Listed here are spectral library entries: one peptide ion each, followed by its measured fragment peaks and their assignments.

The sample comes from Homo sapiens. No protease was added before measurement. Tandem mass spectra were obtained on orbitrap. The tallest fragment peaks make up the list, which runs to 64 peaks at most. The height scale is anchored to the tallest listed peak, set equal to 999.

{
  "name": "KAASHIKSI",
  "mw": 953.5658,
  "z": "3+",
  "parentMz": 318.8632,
  "peakList": [[84.082, 999, "immonium K-NH3"], [86.097, 728, "immonium L/I"], [129.103, 347], [110.072, 90, "immonium H"], [480.257, 82], [115.087, 75], [713.396, 73], [118.087, 70], [132.102, 69, "y1"], [173.129, 68], [478.241, 56, "b5-NH3"], [137.133, 52], [367.173, 49, "internal AASH"], [300.190, 49], [155.118, 48], [608.353, 47, "b6"], [219.134, 44, "y2"], [242.187, 42], [143.082, 42], [347.230, 41, "y3"], [234.145, 40], [826.482, 40, "y8"], [183.113, 39, "b2-NH3"], [225.627, 36], [675.357, 34], [684.407, 34, "y6"], [201.124, 31, "y2-H2O"], [159.077, 31], [409.223, 30, "internal ASHI"], [824.465, 29], [225.098, 29], [301.061, 27], [460.232, 25], [339.178, 24], [143.155, 24], [452.263, 24], [84.045, 22], [259.243, 22], [120.081, 22], [70.066, 21], [227.087, 21], [296.136, 21, "internal ASH"], [89.060, 21], [460.313, 21, "y4"], [450.247, 20], [123.117, 20], [251.151, 20], [187.072, 18], [85.066, 17], [495.269, 17, "b5"], [71.086, 17], [91.055, 16], [530.426, 16], [390.740, 16], [695.384, 15], [101.108, 15, "a1"], [254.151, 15, "b3-NH3"], [197.103, 15], [245.033, 15], [642.360, 15], [719.417, 14, "b7-NH3"], [341.183, 14, "b4-NH3"], [86.258, 14], [100.076, 13]]
}
Reliability: 0.99

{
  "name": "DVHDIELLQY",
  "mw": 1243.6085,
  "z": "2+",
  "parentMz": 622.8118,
  "peakList": [[86.096, 999, "immonium L/I"], [709.313, 892, "b6"], [822.398, 802, "b7"], [407.267, 526], [308.197, 357], [522.291, 327], [182.081, 306, "y1"], [101.072, 302, "immonium Q"], [580.274, 266, "b5"], [605.335, 245], [467.189, 239, "b4"], [292.130, 239, "y2-H2O"], [120.081, 179], [379.272, 175], [136.076, 174, "immonium Y"], [293.113, 168, "y2-NH3"], [595.346, 152], [352.161, 137, "b3"], [165.053, 127], [242.149, 124, "internal LQ"], [167.082, 124], [218.413, 122], [213.087, 117], [935.491, 115, "b8"], [326.171, 108], [247.108, 104], [211.143, 92], [110.072, 87, "immonium H"], [304.376, 80], [325.225, 66], [310.140, 63, "y2"], [201.123, 61], [476.286, 60], [578.318, 60], [279.170, 54], [280.202, 53], [608.299, 48], [183.150, 45], [495.219, 42, "internal HDIE"], [310.211, 37], [199.109, 37], [524.281, 37], [411.184, 36], [187.109, 35, "a2"], [145.778, 34], [296.124, 34], [525.550, 31], [199.180, 29], [235.903, 26], [281.420, 25], [159.113, 24], [163.908, 22], [129.055, 21]]
}
Reliability: 0.99

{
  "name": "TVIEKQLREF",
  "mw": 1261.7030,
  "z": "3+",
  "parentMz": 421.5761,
  "peakList": [[173.129, 999, "a2"], [136.076, 607], [820.465, 407, "y6"], [257.197, 362], [692.374, 328, "y5"], [949.508, 211, "y7"], [1262.713, 175, "prec"], [201.124, 164, "b2"], [564.313, 162, "y4"], [215.139, 148, "internal IE-CO"], [101.071, 131, "immonium Q"], [120.081, 125, "immonium F"], [235.145, 121], [240.135, 110, "internal EK-H2O"], [969.395, 91], [243.135, 86, "internal IE"], [931.505, 81, "y7-H2O"], [648.987, 79], [531.801, 78, "y8^2"], [451.229, 70, "y3"], [185.165, 66, "internal VI-CO"], [128.107, 62], [122.081, 59], [1068.463, 54], [675.347, 53, "y5-NH3"], [102.056, 47, "immonium E"], [166.086, 46, "y1"], [155.118, 44], [219.031, 40], [183.113, 39, "b2-H2O"], [581.337, 37, "y9^2"], [91.055, 36], [110.072, 33], [119.050, 24], [475.257, 24, "y7^2"], [402.226, 23, "y6-NH3^2"], [323.997, 22], [187.108, 20], [263.139, 19], [222.125, 19], [499.290, 17, "internal IEKQ"], [107.050, 16], [655.396, 14], [970.387, 14], [933.493, 14], [932.452, 14], [147.044, 14], [522.270, 14], [674.367, 13, "y5-H2O"], [301.120, 13], [213.160, 13, "internal VI"], [194.116, 12], [239.151, 12], [468.187, 11], [197.129, 11], [447.353, 11], [789.353, 11], [277.120, 11, "y2-H2O"], [258.144, 10, "internal EK"]]
}
Reliability: 0.99

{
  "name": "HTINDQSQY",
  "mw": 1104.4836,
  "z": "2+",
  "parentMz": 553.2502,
  "peakList": [[182.082, 999, "y1"], [581.268, 911, "b5"], [84.043, 789], [136.076, 788, "immonium Y"], [110.072, 689, "immonium H"], [709.325, 629, "b6"], [101.072, 619, "immonium Q"], [239.115, 600, "b2"], [293.113, 592, "y2-NH3"], [778.352, 548, "b7-H2O"], [466.241, 512, "b4"], [165.055, 507], [598.295, 474], [216.098, 442, "internal QS"], [292.130, 348, "y2-H2O"], [352.199, 248, "b3"], [247.107, 248], [796.355, 244, "b7"], [779.343, 233, "b7-NH3"], [359.123, 200], [691.315, 199, "b6-H2O"], [563.258, 174, "b5-H2O"], [105.066, 170], [187.108, 161], [129.066, 145], [692.307, 138, "b6-NH3"], [88.040, 133, "immonium D"], [380.144, 132, "y3-NH3"], [564.248, 131, "b5-NH3"], [333.108, 124], [906.403, 121, "b8-H2O"], [198.087, 121, "internal QS-H2O"], [267.113, 120], [181.061, 118], [924.419, 97, "b8"], [296.089, 95], [310.141, 94, "y2"], [199.071, 91], [362.135, 86], [712.362, 84], [291.140, 83, "b5^2"], [244.093, 83, "internal DQ"], [290.161, 77], [308.172, 76], [120.081, 74], [219.732, 72], [153.066, 68], [86.097, 62, "immonium L/I"], [87.056, 61, "immonium N"], [133.061, 59], [681.332, 58, "a6"], [129.103, 58], [448.232, 51, "b4-H2O"], [761.334, 51], [762.311, 45], [299.651, 43], [195.088, 42], [398.682, 41, "b7^2"], [309.120, 40], [580.280, 40], [316.178, 38], [171.077, 37], [334.186, 32, "b3-H2O"], [145.431, 31]]
}
Reliability: 0.99

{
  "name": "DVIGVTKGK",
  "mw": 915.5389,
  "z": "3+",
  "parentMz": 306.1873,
  "peakList": [[86.097, 999, "immonium L/I"], [187.108, 877, "a2"], [589.368, 584, "y6"], [129.102, 358, "y1-H2O"], [72.082, 351, "immonium V"], [433.277, 249, "y4"], [230.150, 111, "internal TK"], [127.087, 104], [142.087, 94], [204.134, 89, "y2"], [532.348, 87, "y5"], [264.905, 81], [916.536, 79], [171.113, 73, "internal IG"], [88.040, 72, "a1"], [215.103, 69, "b2"], [84.081, 68, "immonium K-NH3"], [169.097, 58], [282.916, 54], [332.229, 54, "y3"], [137.132, 53], [157.097, 43, "internal GV"], [915.728, 37], [287.910, 34], [185.165, 30], [571.355, 29, "y6-H2O"], [170.082, 28], [415.267, 25, "y4-H2O"], [265.903, 25], [147.113, 24, "y1"], [136.075, 24], [368.229, 23], [443.257, 22], [143.118, 21, "internal IG-CO"], [351.731, 20, "y7^2"], [425.250, 20], [212.139, 19, "internal TK-H2O"], [258.144, 18, "internal GVT"], [260.031, 17], [107.071, 17], [265.154, 17], [152.071, 16], [386.240, 16, "internal GVTK"], [70.066, 15], [263.904, 15], [461.271, 14], [323.877, 14], [314.219, 14, "y3-H2O"], [186.124, 14, "y2-H2O"], [532.435, 13], [283.912, 13], [110.072, 12], [288.029, 12], [73.065, 11], [167.082, 11], [99.092, 11], [141.102, 10]]
}
Reliability: 0.99

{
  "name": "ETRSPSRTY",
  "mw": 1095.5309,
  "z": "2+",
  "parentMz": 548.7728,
  "peakList": [[1096.538, 999, "prec"], [967.496, 244, "y8"], [1078.528, 185], [933.476, 153], [710.348, 98, "y6"], [623.315, 96, "y5"], [915.466, 38, "b8"], [1052.513, 32], [849.421, 29, "y7-NH3"], [283.129, 29, "y2"], [182.081, 28, "y1"], [797.391, 26, "b7-NH3"], [814.420, 24, "b7"], [387.199, 23, "b3"], [136.076, 21, "immonium Y"], [402.721, 18], [112.088, 18, "immonium R-NH3"], [887.474, 17, "a8"], [102.056, 15, "a1"], [185.092, 15], [115.087, 15], [898.439, 14, "b8-NH3"], [218.618, 14], [540.265, 13, "prec-NH3^2"], [213.087, 12, "b2-H2O"], [352.162, 12], [129.102, 12], [203.103, 12, "a2"], [265.119, 12, "y2-H2O"], [416.716, 10], [241.130, 10]]
}
Reliability: 0.99